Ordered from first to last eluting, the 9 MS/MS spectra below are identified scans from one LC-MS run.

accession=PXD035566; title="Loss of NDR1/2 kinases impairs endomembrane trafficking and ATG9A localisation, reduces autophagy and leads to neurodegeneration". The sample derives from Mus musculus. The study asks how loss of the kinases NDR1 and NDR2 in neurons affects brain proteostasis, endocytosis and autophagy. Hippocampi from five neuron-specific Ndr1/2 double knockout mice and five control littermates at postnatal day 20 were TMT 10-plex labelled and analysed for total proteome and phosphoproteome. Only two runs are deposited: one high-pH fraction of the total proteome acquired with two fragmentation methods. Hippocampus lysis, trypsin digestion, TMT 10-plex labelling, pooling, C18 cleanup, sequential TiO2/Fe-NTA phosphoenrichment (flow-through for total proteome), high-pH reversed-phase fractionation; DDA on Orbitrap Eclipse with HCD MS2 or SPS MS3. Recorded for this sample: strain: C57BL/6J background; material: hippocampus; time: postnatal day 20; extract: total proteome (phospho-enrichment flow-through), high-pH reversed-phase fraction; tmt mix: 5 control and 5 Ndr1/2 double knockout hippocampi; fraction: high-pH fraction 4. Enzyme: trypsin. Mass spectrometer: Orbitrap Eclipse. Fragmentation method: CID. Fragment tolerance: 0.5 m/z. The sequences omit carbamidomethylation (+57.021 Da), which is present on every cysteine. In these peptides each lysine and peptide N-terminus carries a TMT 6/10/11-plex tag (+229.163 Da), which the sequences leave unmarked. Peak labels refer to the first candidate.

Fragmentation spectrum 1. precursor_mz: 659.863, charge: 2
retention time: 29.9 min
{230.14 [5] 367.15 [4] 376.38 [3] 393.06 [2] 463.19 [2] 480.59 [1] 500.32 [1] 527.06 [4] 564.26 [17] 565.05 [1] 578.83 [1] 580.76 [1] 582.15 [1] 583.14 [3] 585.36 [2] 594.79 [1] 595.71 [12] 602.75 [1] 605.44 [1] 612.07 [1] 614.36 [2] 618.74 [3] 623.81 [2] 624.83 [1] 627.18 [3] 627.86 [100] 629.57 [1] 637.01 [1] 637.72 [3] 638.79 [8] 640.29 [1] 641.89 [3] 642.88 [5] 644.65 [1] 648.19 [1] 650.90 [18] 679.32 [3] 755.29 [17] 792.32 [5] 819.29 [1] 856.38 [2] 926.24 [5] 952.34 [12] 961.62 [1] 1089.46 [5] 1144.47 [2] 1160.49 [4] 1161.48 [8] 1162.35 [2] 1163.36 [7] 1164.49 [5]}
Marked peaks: 376.38 y1; 463.19 y2; 564.26 y3; 679.32 y4; 792.32 y5; 952.34 y6; 367.15 b1; 527.06 b2; 755.29 b4; 856.38 b5; 650.90 prec-H2O^2
Sequence: HCLDTSK - 99%
PTMs: only the fixed ones

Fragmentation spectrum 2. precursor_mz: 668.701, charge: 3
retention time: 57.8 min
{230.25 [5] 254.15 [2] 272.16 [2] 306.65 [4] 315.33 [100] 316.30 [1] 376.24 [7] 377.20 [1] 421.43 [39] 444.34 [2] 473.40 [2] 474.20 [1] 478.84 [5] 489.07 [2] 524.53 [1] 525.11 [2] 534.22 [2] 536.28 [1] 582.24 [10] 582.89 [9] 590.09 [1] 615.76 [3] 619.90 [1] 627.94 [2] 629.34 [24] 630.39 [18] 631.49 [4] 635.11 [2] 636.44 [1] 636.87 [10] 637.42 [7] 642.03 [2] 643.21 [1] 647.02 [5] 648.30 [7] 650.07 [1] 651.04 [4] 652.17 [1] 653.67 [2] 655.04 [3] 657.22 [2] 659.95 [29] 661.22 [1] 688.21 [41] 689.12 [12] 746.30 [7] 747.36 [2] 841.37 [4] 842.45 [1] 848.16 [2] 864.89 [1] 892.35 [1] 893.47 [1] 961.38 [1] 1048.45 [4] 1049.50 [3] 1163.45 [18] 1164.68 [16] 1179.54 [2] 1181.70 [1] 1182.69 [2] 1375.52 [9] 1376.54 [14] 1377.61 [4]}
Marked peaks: 376.24 y1; 629.34 y3; 841.37 y5; 421.43 y5^2; 478.84 y6^2; 1048.45 b7; 1163.45 b8; 582.24 b8^2; 1375.52 b10; 315.33 y3^2 or a1; 688.21 b10^2 or y9^2; 377.20 y1 iso1; 842.45 y5 iso1; 1049.50 b7 iso1
Sequence: LTADFRDDPDPRK - 99%
PTMs: only the fixed ones

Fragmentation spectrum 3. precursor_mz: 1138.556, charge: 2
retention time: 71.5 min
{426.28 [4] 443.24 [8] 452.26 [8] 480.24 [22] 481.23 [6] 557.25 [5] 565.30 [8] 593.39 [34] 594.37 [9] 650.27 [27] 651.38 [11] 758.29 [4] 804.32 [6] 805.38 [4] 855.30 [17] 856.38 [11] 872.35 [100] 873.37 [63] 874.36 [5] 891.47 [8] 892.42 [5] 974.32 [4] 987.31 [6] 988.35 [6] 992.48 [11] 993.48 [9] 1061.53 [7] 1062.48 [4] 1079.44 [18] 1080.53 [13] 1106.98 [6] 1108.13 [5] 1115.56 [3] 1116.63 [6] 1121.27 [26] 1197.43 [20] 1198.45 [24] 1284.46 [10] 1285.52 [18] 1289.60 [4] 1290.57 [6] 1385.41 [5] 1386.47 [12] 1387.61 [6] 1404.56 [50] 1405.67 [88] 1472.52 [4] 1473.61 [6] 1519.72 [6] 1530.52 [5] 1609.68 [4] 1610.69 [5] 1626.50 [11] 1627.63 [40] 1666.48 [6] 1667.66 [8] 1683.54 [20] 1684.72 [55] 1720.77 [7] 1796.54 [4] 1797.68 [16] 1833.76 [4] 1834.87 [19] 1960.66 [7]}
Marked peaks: 443.24 y4; 557.25 y5; 758.29 y7; 872.35 y8; 987.31 y9; 1197.43 y11; 1284.46 y12; 1385.41 y13; 1472.52 y14; 1626.50 y16; 1683.54 y17; 480.24 b2; 593.39 b3; 650.27 b4; 804.32 b6; 891.47 b7; 992.48 b8; 1079.44 b9; 1289.60 b11; 1404.56 b12; 1833.76 b16; 426.28 y4-NH3; 855.30 y8-NH3; 1609.68 y16-NH3; 974.32 b8-H2O; 1061.53 b9-H2O; 1386.47 b12-H2O; 452.26 a2; 565.30 a3; 481.23 b2 iso1; 594.37 b3 iso1; 651.38 b4 iso1; 805.38 b6 iso1; 856.38 y8-NH3 iso1; 873.37 y8 iso1; 892.42 b7 iso1; 993.48 b8 iso1; 1062.48 b9-H2O iso1; 1080.53 b9 iso1; 1387.61 b12-H2O iso1; 1610.69 y16-NH3 iso1
Sequence: SYLGPGSTSPLDNSNNPNGR - 99%
PTMs: only the fixed ones

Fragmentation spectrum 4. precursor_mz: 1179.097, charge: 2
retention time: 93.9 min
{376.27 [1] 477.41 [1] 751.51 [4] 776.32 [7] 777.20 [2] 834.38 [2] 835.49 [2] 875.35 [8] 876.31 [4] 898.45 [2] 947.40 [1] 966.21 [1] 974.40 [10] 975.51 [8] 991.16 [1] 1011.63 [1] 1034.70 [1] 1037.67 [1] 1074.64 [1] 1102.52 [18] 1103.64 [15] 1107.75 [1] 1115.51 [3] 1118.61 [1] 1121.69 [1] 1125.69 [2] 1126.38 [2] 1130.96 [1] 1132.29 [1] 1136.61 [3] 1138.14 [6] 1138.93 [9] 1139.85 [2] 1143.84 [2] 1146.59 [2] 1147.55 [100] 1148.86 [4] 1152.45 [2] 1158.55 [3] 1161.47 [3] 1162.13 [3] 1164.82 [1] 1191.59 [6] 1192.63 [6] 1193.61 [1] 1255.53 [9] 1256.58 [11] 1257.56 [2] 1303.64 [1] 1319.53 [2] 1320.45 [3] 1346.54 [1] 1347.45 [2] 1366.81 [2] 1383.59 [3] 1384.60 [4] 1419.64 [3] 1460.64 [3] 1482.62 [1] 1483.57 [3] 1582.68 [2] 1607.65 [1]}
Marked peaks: 751.51 y5; 1158.55 y8; 1255.53 y9; 1383.59 y10; 776.32 b5; 875.35 b6; 974.40 b7; 1102.52 b8; 777.20 b5 iso1; 876.31 b6 iso1; 1103.64 b8 iso1
Sequence: ENSSEVVQPFLM[+15.9949]GCGTK - 99%
PTMs: oxidation on M12

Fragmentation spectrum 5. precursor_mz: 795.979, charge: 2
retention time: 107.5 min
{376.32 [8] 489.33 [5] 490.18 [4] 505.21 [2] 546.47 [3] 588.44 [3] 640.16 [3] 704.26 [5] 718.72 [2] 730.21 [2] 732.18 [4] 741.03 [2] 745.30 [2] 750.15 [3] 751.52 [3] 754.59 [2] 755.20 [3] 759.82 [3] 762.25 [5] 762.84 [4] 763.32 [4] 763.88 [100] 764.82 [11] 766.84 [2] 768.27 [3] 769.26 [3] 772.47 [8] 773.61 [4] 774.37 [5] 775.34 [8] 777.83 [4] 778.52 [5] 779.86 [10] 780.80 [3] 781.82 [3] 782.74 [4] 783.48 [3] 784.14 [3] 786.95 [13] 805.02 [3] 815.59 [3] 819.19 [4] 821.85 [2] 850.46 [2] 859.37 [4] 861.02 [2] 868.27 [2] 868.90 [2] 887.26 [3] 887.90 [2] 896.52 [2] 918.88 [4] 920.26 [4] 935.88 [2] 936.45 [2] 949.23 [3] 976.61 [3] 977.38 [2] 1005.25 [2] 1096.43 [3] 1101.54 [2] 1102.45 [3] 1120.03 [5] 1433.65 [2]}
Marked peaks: 376.32 y1; 489.33 y2; 588.44 y3; 772.47 y5; 1101.54 y8; 704.26 b4; 1102.45 b8; 786.95 prec-H2O^2; 773.61 y5 iso1
Sequence: IM[+15.9949]VDDAIVIK - 90%
PTMs: oxidation on M2

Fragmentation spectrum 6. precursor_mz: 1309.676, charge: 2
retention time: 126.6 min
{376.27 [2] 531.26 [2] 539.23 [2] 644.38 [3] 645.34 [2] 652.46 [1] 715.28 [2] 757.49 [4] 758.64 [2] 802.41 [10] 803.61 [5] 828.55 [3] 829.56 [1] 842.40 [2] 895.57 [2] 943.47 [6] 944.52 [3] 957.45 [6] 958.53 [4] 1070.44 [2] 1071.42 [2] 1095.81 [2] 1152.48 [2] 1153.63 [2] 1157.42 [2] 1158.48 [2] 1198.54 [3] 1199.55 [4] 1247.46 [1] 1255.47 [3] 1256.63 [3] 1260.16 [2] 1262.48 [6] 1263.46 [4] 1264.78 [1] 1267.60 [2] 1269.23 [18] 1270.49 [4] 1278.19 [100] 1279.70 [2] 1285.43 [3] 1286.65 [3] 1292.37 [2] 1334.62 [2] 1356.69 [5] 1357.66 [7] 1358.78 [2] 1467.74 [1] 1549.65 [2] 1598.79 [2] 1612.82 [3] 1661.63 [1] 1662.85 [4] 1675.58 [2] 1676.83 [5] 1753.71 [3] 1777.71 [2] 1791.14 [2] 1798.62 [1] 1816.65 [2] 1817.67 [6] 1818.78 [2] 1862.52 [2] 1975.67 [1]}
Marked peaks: 715.28 y4; 802.41 y5; 1262.48 y9; 957.45 b6; 1070.44 b7; 1285.43 b9; 1356.69 b10; 958.53 b6 iso1; 1071.42 b7 iso1; 1263.46 y9 iso1
Sequence: LSPWEDLSQAPTM[+15.9949]DSPLEK - 90%
PTMs: oxidation on M13

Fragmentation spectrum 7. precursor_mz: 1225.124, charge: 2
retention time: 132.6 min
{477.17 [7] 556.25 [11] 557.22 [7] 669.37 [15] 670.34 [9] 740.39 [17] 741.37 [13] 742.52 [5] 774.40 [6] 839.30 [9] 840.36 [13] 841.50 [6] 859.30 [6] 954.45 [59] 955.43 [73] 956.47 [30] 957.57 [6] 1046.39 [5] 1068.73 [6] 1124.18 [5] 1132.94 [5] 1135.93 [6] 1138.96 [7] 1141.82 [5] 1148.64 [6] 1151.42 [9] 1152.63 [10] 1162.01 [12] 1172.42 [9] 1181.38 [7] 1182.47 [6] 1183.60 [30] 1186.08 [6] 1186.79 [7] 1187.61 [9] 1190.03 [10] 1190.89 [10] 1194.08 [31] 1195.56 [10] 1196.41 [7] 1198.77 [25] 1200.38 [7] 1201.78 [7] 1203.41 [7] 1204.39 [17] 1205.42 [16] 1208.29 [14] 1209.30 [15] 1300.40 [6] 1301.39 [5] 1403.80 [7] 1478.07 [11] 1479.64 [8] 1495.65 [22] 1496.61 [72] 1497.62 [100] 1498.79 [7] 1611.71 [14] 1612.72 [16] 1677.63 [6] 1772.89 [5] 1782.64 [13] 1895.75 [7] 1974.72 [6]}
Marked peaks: 477.17 y4; 1495.65 y14; 556.25 b2; 669.37 b3; 740.39 b4; 839.30 b5; 954.45 b6
Sequence: YYLAVDPVTGSLYVSDTNSR - 90%
PTMs: only the fixed ones

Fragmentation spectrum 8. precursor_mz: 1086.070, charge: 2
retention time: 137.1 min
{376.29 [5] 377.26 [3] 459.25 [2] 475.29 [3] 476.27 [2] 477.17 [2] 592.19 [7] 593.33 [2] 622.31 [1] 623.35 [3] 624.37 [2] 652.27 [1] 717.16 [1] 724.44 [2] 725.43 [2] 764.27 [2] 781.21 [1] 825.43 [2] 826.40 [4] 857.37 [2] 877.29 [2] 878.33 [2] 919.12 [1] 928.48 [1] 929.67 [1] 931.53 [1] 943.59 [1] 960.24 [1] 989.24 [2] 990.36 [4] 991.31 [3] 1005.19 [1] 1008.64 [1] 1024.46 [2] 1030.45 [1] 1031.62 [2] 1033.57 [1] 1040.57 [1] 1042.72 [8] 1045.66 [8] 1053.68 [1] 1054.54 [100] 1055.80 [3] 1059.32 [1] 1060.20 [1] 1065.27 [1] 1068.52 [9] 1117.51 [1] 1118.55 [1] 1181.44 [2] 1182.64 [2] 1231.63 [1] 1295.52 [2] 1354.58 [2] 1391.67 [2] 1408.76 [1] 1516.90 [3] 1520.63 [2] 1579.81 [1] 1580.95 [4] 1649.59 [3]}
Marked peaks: 376.29 y1; 592.19 b3; 990.36 b7; 593.33 b3 iso1; 991.31 b7 iso1
Sequence: CSDATLLSSLLEEM[+15.9949]K - 90%
PTMs: oxidation on M14

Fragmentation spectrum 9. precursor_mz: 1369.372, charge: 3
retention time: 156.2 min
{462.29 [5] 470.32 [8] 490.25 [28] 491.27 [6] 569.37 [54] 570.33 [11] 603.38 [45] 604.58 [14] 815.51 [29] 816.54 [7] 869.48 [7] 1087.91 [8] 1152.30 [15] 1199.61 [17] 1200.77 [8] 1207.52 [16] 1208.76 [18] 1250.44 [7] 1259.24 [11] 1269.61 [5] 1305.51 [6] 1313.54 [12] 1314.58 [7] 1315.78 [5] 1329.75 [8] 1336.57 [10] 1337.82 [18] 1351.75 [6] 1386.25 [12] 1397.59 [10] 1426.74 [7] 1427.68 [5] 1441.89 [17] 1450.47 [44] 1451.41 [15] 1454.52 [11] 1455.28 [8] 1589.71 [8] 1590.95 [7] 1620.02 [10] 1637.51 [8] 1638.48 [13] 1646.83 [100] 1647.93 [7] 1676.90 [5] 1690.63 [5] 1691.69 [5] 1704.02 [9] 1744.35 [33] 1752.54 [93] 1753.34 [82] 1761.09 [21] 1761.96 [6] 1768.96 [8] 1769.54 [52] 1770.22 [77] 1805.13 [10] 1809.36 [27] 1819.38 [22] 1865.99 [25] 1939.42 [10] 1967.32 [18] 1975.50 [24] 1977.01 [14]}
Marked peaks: 470.32 y4; 569.37 y5; 869.48 y8; 1199.61 y12; 1313.54 y13; 1426.74 y14; 1589.71 y15; 1450.47 y26^2; 1704.02 y30^2; 1752.54 y31^2; 1809.36 y32^2; 490.25 b2; 603.38 b3; 815.51 b5; 1207.52 b8; 1336.57 b9; 1152.30 b17^2; 1208.76 b18^2; 1259.24 b19^2; 1397.59 b21^2; 1454.52 b22^2; 1769.54 b29^2; 1819.38 b30^2; 1637.51 y29-H2O^2; 462.29 a2; 491.27 b2 iso1; 570.33 y5 iso1; 816.54 b5 iso1; 1200.77 y12 iso1; 1314.58 y13 iso1; 1427.68 y14 iso1
Sequence: FLIPDYNDEIRQAQLQELTYLNGGSENADVPVVR - 99%
PTMs: only the fixed ones